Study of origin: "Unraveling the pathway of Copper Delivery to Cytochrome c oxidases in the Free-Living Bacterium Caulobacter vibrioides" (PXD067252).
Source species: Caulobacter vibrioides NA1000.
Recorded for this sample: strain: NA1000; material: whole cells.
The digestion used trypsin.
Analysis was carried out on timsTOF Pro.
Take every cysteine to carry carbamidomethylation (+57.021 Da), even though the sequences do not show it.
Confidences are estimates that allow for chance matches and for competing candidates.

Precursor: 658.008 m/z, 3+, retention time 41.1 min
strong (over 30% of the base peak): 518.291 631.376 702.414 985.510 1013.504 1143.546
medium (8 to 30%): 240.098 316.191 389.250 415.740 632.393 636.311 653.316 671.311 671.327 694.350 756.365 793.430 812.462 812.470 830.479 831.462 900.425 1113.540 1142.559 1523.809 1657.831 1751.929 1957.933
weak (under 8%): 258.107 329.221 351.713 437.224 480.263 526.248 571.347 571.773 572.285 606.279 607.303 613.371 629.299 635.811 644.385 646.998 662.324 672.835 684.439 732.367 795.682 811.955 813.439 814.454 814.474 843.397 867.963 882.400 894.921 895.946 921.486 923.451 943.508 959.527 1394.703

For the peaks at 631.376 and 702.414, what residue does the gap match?
Observed difference: 71.038. Matching residue: alanine (A). Residue mass: 71.037.

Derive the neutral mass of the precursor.
That works out to 1971.002 Da: (m/z − 1.00728) × 3.

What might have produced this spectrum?
GYEVAHVSGLEQALETLR, 99%

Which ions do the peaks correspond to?
240.098: int EQ-H2O | 258.107: int EQ | 316.191: y5^2+ | 351.713: y6^2+ | 389.250: y3 | 415.740: y7^2+ | 480.263: y8^2+ | 518.291: y4 | 571.773: b11^2+ | 613.371: y5-H2O | 631.376: y5 | 635.811: b12^2+ | 662.324: b13-H2O^2+ | 671.327: b13^2+ | 702.414: y6 | 756.365: b7 | 811.955: y15^2+ | 812.462: y7-H2O | 813.439: y7-NH3 | 830.479: y7 | 843.397: b8 | 867.963: y16-NH3^2+ | 882.400: b9-H2O | 900.425: b9 | 959.527: y8 | 985.510: a10 | 1013.504: b10 | 1142.559: b11 | 1523.809: y14 | 1751.929: y16

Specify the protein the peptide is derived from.
Two-component response regulator protein (CCNA_01845, A0A0H3C8Y0), residues 28 to 45.

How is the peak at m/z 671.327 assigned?
Peak at m/z 671.327, assigned b13^2+: the first 13 residues (GYEVAHVSGLEQA), charge 2+.

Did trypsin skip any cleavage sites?
The peptide contains none.